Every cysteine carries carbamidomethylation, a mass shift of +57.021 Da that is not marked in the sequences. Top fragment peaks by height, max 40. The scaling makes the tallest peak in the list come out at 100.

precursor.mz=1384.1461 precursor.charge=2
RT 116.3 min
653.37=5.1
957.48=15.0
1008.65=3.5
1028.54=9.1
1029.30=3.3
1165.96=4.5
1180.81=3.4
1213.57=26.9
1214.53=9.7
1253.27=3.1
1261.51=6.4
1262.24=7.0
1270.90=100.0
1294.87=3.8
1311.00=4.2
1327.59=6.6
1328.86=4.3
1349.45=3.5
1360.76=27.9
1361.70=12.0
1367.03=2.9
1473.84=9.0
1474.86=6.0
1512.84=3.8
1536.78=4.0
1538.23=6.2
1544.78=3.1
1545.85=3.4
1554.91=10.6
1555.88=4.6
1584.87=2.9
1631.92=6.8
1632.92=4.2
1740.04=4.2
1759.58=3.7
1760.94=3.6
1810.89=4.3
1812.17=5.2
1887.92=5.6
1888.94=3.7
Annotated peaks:
* 957.48 = y8
* 1028.54 = y9
* 1213.57 = y11
* 1360.76 = y12
* 1473.84 = y13
* 1544.78 = y14
* 1631.92 = y15
* 1887.92 = y17
* 1270.90 = y25^2
* 1008.65 = b11
* 1294.87 = b14
* 1554.91 = b16
* 1740.04 = b18
* 1810.89 = b19
* 1536.78 = b16-H2O
* 1214.53 = y11 M+1
* 1361.70 = y12 M+1
* 1474.86 = y13 M+1
* 1545.85 = y14 M+1
* 1555.88 = b16 M+1
* 1632.92 = y15 M+1
* 1888.94 = y17 M+1
Possible sequences:
1) NIPIAGAAGDQQSALFGQACFEEGMGK, probability 0.90
Calculated monoisotopic mass: 2766.2742 Da
Precursor error: +1.3 ppm
Bonds covered: 10 of 26
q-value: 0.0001
Source protein: Glycerol kinase (glpK, P18157)
Residues whose order the peaks leave open: N1-I2, P3-D10, G17-Q18, C20-K27

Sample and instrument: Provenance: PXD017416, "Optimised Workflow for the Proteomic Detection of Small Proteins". Taxonomy: Bacillus subtilis subsp. subtilis str. 168. Cells sonicated; optional small-protein enrichment on 8.5 nm pore styrene-divinylbenzene resin; TCEP/iodoacetamide; digestion with trypsin, Lys-C or Arg-C (RapiGest in main experiment); C18 tips; nanoLC C18 20 cm; top20 CID on Orbitrap Elite or top10 HCD on Q Exactive. Experimental condition: strain: 168 trp+; material: cells; extract: trypsin digest; method: LTQ Orbitrap Elite, CID. Digestion enzyme: trypsin. Acquired with CID fragmentation. The fragment scans are low resolution (about ±0.5 m/z).